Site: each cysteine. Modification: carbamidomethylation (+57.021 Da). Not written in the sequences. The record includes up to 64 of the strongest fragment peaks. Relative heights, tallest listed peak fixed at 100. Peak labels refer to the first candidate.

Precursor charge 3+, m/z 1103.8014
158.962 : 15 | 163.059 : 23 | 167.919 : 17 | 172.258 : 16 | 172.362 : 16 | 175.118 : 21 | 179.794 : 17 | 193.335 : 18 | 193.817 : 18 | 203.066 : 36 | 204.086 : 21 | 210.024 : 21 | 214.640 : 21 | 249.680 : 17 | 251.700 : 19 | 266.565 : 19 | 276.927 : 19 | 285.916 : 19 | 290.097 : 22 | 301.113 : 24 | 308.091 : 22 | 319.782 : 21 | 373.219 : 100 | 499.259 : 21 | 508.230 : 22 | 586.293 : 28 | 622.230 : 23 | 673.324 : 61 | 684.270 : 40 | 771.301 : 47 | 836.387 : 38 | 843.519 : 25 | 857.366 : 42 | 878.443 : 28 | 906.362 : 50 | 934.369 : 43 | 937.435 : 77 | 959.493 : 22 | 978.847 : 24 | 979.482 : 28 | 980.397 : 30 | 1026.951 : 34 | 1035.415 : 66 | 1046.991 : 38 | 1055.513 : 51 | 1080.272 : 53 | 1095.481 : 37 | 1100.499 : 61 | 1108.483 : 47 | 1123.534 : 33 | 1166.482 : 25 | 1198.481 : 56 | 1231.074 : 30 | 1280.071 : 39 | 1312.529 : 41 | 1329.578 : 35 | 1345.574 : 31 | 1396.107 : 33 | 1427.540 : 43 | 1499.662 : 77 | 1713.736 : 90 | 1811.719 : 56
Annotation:
mz,ion
175.118,y1
373.219,y3
684.270,y6
771.301,y7
934.369,y8
1035.415,y9
1198.481,y10
1312.529,y11
203.066,b2
290.097,b3
622.230,b7
980.397,b10
1499.662,b14
499.259,y5-H3PO4
586.293,y6-H3PO4
673.324,y7-H3PO4
836.387,y8-H3PO4
937.435,y9-H3PO4
1100.499,y10-H3PO4
Interpretation: SDSSGSTMNLDYKLPESANNYTYSSGS[+79.9663]PTR
Reliability: 95%
Precursor error: +0.2 ppm
Bonds covered: 13 of 29
Precursor neutral mass: 3308.382 Da
Residues the ladder does not order: S1-D2, S4-T7, M8-L10, D11-L14, P15-N19, S25-S27, P28-T29

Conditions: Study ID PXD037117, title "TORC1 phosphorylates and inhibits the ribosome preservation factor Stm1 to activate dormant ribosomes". Organisms in this study: Saccharomyces cerevisiae and Homo sapiens. MS used: Orbitrap Fusion Lumos.